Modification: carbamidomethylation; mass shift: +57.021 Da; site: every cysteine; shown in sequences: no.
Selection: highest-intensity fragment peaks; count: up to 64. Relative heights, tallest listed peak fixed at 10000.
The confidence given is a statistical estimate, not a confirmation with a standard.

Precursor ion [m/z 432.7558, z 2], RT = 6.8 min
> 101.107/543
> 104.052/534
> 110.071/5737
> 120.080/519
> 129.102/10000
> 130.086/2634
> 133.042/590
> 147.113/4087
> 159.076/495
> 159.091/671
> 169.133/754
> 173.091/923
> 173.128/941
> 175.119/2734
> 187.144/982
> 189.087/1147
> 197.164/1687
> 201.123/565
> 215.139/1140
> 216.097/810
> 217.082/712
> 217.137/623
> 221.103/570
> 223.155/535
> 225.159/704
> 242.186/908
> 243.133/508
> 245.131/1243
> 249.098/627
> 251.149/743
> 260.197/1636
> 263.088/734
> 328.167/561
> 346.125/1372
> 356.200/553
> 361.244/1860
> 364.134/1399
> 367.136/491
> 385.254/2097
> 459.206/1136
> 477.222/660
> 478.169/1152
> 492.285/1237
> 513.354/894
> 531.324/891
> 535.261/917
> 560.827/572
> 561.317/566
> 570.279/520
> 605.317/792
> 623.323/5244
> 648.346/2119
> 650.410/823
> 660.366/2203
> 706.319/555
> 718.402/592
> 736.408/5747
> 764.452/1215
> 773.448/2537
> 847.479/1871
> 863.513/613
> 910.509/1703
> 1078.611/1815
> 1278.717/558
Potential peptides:
1. KLMMTLK [secure, 99%]
Mods: none; Chemical formula: C38H73N9O9S2; Monoisotopic mass: 863.4973 Da; Mass error: -0.3 ppm; Share of listed intensity explained: 44%; Bond coverage: 6 of 6; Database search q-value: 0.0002
Peak labels:
> 101.107/543 [a1]
> 104.052/534 [imm. M]
> 110.071/5737 [none]
> 120.080/519 [none]
> 129.102/10000 [y1-H2O]
> 130.086/2634 [y1-NH3]
> 133.042/590 [none]
> 147.113/4087 [y1]
> 159.076/495 [none]
> 159.091/671 [none]
> 169.133/754 [none]
> 173.091/923 [none]
> 173.128/941 [none]
> 175.119/2734 [none]
> 187.144/982 [none]
> 189.087/1147 [none]
> 197.164/1687 [none]
> 201.123/565 [none]
> 215.139/1140 [none]
> 216.097/810 [none]
> 217.082/712 [none]
> 217.137/623 [none]
> 221.103/570 [none]
> 223.155/535 [none]
> 225.159/704 [b2-NH3]
> 242.186/908 [b2]
> 243.133/508 [none]
> 245.131/1243 [none]
> 249.098/627 [none]
> 251.149/743 [none]
> 260.197/1636 [y2]
> 263.088/734 [none]
> 328.167/561 [none]
> 346.125/1372 [internal-MMT-H2O]
> 356.200/553 [b3-NH3]
> 361.244/1860 [y3]
> 364.134/1399 [internal-MMT]
> 367.136/491 [none]
> 385.254/2097 [none]
> 459.206/1136 [none]
> 477.222/660 [internal-LMMT]
> 478.169/1152 [none]
> 492.285/1237 [y4]
> 513.354/894 [none]
> 531.324/891 [none]
> 535.261/917 [none]
> 560.827/572 [none]
> 561.317/566 [none]
> 570.279/520 [none]
> 605.317/792 [b5]
> 623.323/5244 [y5]
> 648.346/2119 [none]
> 650.410/823 [none]
> 660.366/2203 [none]
> 706.319/555 [none]
> 718.402/592 [b6]
> 736.408/5747 [y6]
> 764.452/1215 [none]
> 773.448/2537 [none]
> 847.479/1871 [none]
> 863.513/613 [none]
> 910.509/1703 [none]
> 1078.611/1815 [none]
> 1278.717/558 [none]

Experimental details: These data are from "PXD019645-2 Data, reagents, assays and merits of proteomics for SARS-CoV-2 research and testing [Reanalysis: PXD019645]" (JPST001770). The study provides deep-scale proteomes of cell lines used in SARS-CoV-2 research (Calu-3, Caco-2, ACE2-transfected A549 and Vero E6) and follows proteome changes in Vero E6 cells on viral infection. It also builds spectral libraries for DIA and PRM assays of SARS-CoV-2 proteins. Proteolysis was carried out with trypsin. What were the spectra measured on? Orbitrap Fusion Lumos.